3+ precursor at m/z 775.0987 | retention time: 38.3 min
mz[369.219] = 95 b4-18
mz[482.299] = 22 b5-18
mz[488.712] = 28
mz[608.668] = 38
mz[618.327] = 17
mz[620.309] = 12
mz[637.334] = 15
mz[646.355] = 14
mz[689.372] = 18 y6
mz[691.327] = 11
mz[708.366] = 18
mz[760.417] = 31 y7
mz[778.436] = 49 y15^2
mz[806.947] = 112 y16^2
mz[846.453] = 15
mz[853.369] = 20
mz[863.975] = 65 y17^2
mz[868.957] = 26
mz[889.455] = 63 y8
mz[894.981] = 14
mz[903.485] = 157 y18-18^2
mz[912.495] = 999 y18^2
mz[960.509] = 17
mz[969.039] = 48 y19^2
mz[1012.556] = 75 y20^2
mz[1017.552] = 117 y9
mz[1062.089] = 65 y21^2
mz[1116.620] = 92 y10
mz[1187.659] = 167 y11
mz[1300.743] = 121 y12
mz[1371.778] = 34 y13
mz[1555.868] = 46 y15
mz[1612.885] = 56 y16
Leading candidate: TVVSIPNGPSALAVKEAAW(ox)GLAR 70%

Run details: Sample organism: Arabidopsis thaliana. Sample details: strain: Col-0; time: 2.5 weeks growth; medium: soil, 16 hour photoperiod. Protease used: trypsin. MS used: Q Exactive.